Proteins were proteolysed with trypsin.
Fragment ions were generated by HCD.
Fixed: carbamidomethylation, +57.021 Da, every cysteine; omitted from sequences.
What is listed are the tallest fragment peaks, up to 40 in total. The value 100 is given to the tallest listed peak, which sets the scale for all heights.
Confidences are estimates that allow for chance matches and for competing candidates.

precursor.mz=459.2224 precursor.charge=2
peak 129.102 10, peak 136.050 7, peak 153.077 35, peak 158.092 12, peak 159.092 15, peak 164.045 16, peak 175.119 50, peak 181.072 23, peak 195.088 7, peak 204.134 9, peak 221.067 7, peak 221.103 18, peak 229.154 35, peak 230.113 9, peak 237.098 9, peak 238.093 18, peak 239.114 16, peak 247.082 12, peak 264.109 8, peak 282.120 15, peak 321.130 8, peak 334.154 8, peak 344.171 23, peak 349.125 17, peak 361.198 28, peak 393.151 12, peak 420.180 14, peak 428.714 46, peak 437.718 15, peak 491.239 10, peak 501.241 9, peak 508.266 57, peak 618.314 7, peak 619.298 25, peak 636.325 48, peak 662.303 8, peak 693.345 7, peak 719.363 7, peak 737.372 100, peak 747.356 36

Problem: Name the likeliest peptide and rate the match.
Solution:
1) [+43.0058]-HTQFWR - near certain

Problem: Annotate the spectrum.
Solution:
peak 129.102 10 n/a, peak 136.050 7 n/a, peak 153.077 35 a1, peak 158.092 12 y1-NH3, peak 159.092 15 imm(W), peak 164.045 16 n/a, peak 175.119 50 y1, peak 181.072 23 b1, peak 195.088 7 n/a, peak 204.134 9 n/a, peak 221.067 7 n/a, peak 221.103 18 n/a, peak 229.154 35 n/a, peak 230.113 9 TQ internal, peak 237.098 9 n/a, peak 238.093 18 n/a, peak 239.114 16 n/a, peak 247.082 12 n/a, peak 264.109 8 b2-H2O, peak 282.120 15 b2, peak 321.130 8 n/a, peak 334.154 8 FW internal, peak 344.171 23 y2-NH3, peak 349.125 17 n/a, peak 361.198 28 y2, peak 393.151 12 b3-NH3, peak 420.180 14 n/a, peak 428.714 46 n/a, peak 437.718 15 n/a, peak 491.239 10 y3-NH3, peak 501.241 9 n/a, peak 508.266 57 y3, peak 618.314 7 y4-H2O, peak 619.298 25 y4-NH3, peak 636.325 48 y4, peak 662.303 8 n/a, peak 693.345 7 n/a, peak 719.363 7 y5-H2O, peak 737.372 100 y5, peak 747.356 36 n/a

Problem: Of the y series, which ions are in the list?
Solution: y1, y2, y3, y4 and y5.